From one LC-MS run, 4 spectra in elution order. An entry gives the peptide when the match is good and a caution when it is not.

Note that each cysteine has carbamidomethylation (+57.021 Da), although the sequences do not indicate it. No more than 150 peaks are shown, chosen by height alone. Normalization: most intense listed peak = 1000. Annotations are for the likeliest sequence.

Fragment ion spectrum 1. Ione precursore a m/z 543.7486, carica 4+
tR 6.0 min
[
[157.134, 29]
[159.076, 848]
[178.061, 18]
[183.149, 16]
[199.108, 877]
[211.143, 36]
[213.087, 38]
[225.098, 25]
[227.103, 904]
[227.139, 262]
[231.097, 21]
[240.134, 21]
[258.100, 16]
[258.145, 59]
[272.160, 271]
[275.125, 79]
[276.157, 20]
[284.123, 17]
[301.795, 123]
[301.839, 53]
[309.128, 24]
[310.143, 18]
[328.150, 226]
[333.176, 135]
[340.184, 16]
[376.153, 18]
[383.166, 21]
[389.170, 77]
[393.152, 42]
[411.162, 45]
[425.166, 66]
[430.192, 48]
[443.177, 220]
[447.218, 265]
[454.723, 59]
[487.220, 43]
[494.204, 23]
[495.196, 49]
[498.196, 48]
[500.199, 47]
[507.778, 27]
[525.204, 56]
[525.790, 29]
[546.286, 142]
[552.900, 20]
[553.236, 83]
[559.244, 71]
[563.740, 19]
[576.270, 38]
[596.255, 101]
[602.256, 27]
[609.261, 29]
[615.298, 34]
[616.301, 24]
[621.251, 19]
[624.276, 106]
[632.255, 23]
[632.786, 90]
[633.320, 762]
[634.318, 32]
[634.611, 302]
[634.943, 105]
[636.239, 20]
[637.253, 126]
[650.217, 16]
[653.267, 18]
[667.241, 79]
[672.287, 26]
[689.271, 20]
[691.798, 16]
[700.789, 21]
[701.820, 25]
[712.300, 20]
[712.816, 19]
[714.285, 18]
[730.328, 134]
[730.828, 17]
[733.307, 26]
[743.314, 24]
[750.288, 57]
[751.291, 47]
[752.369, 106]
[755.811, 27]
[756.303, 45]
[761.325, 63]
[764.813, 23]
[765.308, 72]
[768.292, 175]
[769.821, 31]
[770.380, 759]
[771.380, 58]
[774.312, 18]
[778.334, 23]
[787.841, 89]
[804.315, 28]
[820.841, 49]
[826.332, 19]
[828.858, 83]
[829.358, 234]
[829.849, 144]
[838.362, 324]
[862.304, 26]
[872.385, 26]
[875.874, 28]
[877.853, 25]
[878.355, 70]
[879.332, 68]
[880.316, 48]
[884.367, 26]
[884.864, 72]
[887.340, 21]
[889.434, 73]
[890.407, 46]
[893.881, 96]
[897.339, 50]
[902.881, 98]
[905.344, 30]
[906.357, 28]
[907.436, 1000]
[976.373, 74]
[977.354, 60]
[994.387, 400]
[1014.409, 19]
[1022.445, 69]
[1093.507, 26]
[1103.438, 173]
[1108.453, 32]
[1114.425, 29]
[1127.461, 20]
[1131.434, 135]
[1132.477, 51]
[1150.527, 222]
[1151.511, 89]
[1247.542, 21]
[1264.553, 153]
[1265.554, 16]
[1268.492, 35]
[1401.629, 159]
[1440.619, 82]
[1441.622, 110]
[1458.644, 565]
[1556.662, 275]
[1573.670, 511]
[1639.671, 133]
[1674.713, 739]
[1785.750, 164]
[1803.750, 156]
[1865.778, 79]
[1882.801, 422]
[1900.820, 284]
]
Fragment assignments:
* 276.157 = y2
* 333.176 = y3
* 447.218 = y4
* 546.286 = y5
* 633.320 = y6
* 770.380 = y7
* 907.436 = y8
* 1093.507 = y10
* 1264.553 = y12
* 632.786 = y12++
* 1401.629 = y13
* 1458.644 = y14
* 1573.670 = y15
* 1674.713 = y16
* 1803.750 = y17
* 1900.820 = y18
* 159.076 = b2
* 272.160 = b3
* 1022.445 = b10
* 258.145 = y2-H2O
* 430.192 = y4-NH3
* 752.369 = y7-H2O
* 889.434 = y8-H2O
* 1440.619 = y14-H2O
* 1441.622 = y14-NH3
* 1556.662 = y15-NH3
* 778.334 = y15-H2O++
* 828.858 = y16-H2O++
* 829.358 = y16-NH3++
* 1785.750 = y17-H2O
* 893.881 = y17-NH3++
* 1882.801 = y18-H2O
* 890.407 = b9-H2O
* 761.325 = b15-H2O++
* 183.149 = LP-CO internal
* 199.108 = PE-CO internal
* 211.143 = LP internal
* 213.087 = ET-H2O internal
* 225.098 = HS internal
* 227.103 = PE internal
* 231.097 = ET internal
* 275.125 = HH internal
* 309.128 = GHN internal
* 328.150 = PET internal
* 340.184 = LPE internal
* 411.162 = TN[+0.9840]GH internal
* 443.177 = PETN[+0.9840] internal
* 500.199 = PETN[+0.9840]G internal
* 637.253 = PETN[+0.9840]GH internal
* 634.318 = y6 13C
* 771.380 = y7 13C
* 1265.554 = y12 13C
Shortlist:
1) SALPETN[+0.9840]GHNGADHHSVNGEK: fair
2) SALPETNGHN[+0.9840]GADHHSVNGEK: speculative

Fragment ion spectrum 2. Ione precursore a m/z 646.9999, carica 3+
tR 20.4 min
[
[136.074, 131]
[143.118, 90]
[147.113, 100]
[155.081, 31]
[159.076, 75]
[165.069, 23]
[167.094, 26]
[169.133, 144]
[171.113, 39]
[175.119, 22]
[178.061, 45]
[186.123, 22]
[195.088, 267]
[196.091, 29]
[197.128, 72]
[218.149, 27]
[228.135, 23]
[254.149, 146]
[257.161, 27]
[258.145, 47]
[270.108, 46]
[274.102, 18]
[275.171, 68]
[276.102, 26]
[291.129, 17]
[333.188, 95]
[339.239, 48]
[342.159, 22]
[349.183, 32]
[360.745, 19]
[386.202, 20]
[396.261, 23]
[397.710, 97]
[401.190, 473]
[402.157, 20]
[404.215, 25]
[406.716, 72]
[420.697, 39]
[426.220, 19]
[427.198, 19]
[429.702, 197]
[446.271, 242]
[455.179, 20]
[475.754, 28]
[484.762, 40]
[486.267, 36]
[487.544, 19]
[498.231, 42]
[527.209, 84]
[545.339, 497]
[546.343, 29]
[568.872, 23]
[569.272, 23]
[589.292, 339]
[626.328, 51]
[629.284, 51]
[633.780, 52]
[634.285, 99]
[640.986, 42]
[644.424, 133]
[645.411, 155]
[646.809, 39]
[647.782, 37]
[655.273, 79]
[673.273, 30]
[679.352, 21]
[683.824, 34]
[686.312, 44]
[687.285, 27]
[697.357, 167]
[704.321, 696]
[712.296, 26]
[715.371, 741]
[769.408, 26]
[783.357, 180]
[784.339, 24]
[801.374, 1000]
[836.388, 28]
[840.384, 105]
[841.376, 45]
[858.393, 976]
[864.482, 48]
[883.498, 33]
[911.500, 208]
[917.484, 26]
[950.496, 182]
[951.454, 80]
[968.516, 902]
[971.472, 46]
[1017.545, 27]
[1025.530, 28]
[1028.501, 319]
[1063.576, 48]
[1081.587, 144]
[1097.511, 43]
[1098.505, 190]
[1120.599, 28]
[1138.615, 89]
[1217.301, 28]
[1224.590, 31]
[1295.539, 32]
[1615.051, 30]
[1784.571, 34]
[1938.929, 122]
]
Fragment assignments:
* 147.113 = y1
* 275.171 = y2
* 404.215 = y3
* 589.292 = y5
* 704.321 = y6
* 801.374 = y7
* 401.190 = y7++
* 858.393 = y8
* 429.702 = y8++
* 971.472 = y9
* 1028.501 = y10
* 257.161 = b3
* 486.267 = b6
* 715.371 = b9
* 406.716 = b10++
* 911.500 = b11
* 968.516 = b12
* 484.762 = b12++
* 1138.615 = b14
* 258.145 = y2-NH3
* 386.202 = y3-H2O
* 686.312 = y6-H2O
* 783.357 = y7-H2O
* 784.339 = y7-NH3
* 840.384 = y8-H2O
* 841.376 = y8-NH3
* 420.697 = y8-H2O++
* 626.328 = b8-H2O
* 697.357 = b9-H2O
* 349.183 = b9-H2O++
* 397.710 = b10-H2O++
* 950.496 = b12-H2O
* 475.754 = b12-H2O++
* 1120.599 = b14-H2O
* 883.498 = a11
* 143.118 = GI-CO internal
* 155.081 = GP internal
* 159.076 = GT internal
* 169.133 = PV-CO internal
* 171.113 = GI internal
* 197.128 = PV internal
* 228.135 = GIG internal
* 254.149 = PVG internal
* 270.108 = GPN[+0.9840] internal
* 527.209 = PN[+0.9840]GQE internal
* 655.273 = PN[+0.9840]GQEQ internal
Shortlist:
1) KAGTGAGTAPVGIGPN[+0.9840]GQEQK: firm

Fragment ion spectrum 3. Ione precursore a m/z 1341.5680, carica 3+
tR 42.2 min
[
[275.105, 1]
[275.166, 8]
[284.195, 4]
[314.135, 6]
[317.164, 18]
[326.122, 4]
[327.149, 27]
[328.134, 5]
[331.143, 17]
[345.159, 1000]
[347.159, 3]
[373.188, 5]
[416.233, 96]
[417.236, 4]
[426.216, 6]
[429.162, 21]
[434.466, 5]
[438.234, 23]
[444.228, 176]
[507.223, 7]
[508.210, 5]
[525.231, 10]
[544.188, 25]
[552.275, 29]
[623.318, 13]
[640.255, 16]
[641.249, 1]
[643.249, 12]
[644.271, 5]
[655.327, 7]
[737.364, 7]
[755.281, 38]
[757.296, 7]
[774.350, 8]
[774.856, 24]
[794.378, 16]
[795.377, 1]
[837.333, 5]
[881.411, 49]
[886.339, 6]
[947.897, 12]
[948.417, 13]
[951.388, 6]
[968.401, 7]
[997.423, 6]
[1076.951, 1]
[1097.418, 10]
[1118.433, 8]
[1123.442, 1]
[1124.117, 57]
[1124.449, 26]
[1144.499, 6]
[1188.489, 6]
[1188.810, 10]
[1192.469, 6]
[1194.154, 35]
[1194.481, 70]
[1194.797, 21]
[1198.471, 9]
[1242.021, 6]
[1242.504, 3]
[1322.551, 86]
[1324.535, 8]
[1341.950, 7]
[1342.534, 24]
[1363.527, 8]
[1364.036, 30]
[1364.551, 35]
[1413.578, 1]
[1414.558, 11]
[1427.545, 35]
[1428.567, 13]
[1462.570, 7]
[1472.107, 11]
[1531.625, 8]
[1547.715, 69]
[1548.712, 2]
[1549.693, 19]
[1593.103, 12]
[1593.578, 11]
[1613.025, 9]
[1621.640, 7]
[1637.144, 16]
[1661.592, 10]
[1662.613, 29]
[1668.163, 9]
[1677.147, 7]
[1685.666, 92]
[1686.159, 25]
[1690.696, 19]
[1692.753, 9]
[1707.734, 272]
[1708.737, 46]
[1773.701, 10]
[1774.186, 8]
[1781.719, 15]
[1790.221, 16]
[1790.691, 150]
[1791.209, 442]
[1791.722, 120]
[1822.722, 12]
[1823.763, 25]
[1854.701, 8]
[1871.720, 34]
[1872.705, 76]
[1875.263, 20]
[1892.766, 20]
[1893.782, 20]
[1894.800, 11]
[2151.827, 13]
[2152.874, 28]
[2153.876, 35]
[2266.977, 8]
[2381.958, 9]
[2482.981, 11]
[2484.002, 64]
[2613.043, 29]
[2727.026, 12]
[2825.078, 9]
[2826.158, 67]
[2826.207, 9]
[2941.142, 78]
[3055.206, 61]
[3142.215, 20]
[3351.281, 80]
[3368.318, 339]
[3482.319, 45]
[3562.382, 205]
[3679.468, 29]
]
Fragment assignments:
* 275.166 = y2
* 438.234 = y3
* 552.275 = y4
* 623.318 = y5
* 737.364 = y6
* 794.378 = y7
* 881.411 = y8
* 1322.551 = y13
* 1547.715 = y15
* 774.350 = y15++
* 1707.734 = y16
* 2152.874 = y20
* 1076.951 = y20++
* 2381.958 = y22
* 2482.981 = y23
* 1242.021 = y23++
* 1363.527 = y25++
* 3055.206 = y28
* 3368.318 = y31
* 3482.319 = y32
* 1790.221 = y33++
* 1875.263 = y35++
* 345.159 = b3
* 444.228 = b4
* 655.327 = b6
* 3142.215 = b29
* 1690.696 = y16-NH3
* 3351.281 = y31-NH3
* 3562.382 = y33-NH3
* 1781.719 = y33-NH3++
* 327.149 = b3-H2O
* 426.216 = b4-H2O
* 317.164 = a3
* 416.233 = a4
* 284.195 = IAV internal
* 314.135 = PSE internal
* 331.143 = CVA internal
* 429.162 = PSED internal
* 525.231 = PNPSE internal
* 544.188 = PSEDD internal
* 640.255 = PNPSED internal
* 417.236 = a4 13C
* 795.377 = y7 13C
* 1548.712 = y15 13C
* 1708.737 = y16 13C
* 2153.876 = y20 13C
Shortlist:
1) CIAVPNPSEDDVNETNDCVADCPKGD[-18.0106]GTESGNANYQK: speculative
2) CIAVPNPSEDDVNETNDCVADCPKGDGT[-18.0106]ESGNANYQK: speculative

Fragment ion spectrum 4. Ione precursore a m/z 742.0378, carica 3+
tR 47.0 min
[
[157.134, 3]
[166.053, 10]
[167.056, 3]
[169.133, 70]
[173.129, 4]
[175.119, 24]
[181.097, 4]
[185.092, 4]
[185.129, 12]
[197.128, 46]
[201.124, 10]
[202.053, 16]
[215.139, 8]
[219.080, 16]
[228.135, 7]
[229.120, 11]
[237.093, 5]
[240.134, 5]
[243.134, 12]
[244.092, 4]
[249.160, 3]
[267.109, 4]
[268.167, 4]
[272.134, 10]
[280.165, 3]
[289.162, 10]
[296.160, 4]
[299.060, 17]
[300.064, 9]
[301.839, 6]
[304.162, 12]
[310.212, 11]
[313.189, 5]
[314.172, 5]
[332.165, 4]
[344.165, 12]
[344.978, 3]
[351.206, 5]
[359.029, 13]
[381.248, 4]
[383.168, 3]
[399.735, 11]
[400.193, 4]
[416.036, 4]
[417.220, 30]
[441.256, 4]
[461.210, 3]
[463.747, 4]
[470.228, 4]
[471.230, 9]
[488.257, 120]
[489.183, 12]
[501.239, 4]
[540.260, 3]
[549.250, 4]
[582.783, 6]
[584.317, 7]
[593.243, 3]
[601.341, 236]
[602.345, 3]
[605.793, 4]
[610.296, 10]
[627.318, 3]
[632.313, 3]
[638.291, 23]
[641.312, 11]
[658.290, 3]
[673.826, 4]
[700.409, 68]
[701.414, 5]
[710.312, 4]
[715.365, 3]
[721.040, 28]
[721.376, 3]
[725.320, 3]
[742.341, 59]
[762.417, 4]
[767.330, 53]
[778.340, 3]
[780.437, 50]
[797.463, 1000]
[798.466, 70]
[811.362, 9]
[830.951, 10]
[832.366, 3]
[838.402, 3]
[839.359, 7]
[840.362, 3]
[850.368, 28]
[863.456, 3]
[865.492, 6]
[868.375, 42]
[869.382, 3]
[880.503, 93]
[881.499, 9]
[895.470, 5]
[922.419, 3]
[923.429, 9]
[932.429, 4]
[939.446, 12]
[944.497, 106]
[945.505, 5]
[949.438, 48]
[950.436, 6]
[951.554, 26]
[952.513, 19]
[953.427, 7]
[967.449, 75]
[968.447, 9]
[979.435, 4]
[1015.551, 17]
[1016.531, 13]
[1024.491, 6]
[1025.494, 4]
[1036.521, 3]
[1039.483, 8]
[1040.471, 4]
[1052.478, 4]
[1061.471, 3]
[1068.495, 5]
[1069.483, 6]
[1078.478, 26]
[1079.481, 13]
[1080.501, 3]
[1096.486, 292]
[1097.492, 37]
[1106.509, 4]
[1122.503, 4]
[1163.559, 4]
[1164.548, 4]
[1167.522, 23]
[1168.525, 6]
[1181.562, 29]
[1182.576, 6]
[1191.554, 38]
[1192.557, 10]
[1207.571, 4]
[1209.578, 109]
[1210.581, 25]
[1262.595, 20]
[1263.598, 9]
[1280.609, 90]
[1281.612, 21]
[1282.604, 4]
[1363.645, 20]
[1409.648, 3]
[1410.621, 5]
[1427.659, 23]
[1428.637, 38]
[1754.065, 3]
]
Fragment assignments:
* 175.119 = y1
* 289.162 = y2
* 417.220 = y3
* 488.257 = y4
* 601.341 = y5
* 700.409 = y6
* 797.463 = y7
* 944.497 = y8
* 638.291 = b6
* 767.330 = b7
* 868.375 = b8
* 967.449 = b9
* 1096.486 = b10
* 1209.578 = b11
* 1280.609 = b12
* 272.134 = y2-NH3
* 400.193 = y3-NH3
* 471.230 = y4-NH3
* 584.317 = y5-NH3
* 780.437 = y7-NH3
* 880.503 = y8-CH4SO
* 240.134 = b3-H2O
* 850.368 = b8-H2O
* 949.438 = b9-H2O
* 1078.478 = b10-H2O
* 1191.554 = b11-H2O
* 1262.595 = b12-H2O
* 1363.645 = b13-CH4SO
* 1410.621 = b13-NH3
* 610.296 = a6
* 939.446 = a9
* 1068.495 = a10
* 157.134 = LA-CO internal
* 169.133 = PV-CO internal
* 173.129 = SL-CO internal
* 185.129 = LA internal
* 197.128 = PV internal
* 201.124 = SL internal
* 215.139 = EL-CO internal
* 219.080 = AM[+15.9949] internal
* 228.135 = LN internal
* 229.120 = VE internal
* 243.134 = EL internal
* 244.092 = NE internal
* 267.109 = EH internal
* 296.160 = ELA-H2O internal
* 310.212 = PVL internal
* 313.189 = LAQ internal
* 314.172 = ELA internal
* 332.165 = LAM[+15.9949] internal
* 344.165 = M[+15.9949]PV internal
* 381.248 = PVLA internal
* 602.345 = y5 13C
* 701.414 = y6 13C
* 798.466 = y7 13C
* 869.382 = b8 13C
* 881.499 = y8-CH4SO 13C
* 945.505 = y8 13C
* 950.436 = b9-H2O 13C
* 968.447 = b9 13C
* 1079.481 = b10-H2O 13C
* 1097.492 = b10 13C
* 1192.557 = b11-H2O 13C
* 1210.581 = b11 13C
* 1263.598 = b12-H2O 13C
* 1281.612 = b12 13C
* 1282.604 = b12 13C2
Shortlist:
1) GSLNEHETVELAM[+15.9949]PVLAQNR: fair

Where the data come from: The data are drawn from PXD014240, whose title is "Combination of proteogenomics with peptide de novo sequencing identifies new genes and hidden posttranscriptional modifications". Biological source: Sordaria macrospora. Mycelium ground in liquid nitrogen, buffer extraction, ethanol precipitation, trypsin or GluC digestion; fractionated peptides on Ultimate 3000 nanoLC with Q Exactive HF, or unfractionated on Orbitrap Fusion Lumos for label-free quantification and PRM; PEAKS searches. Peptides were produced with trypsin as the protease.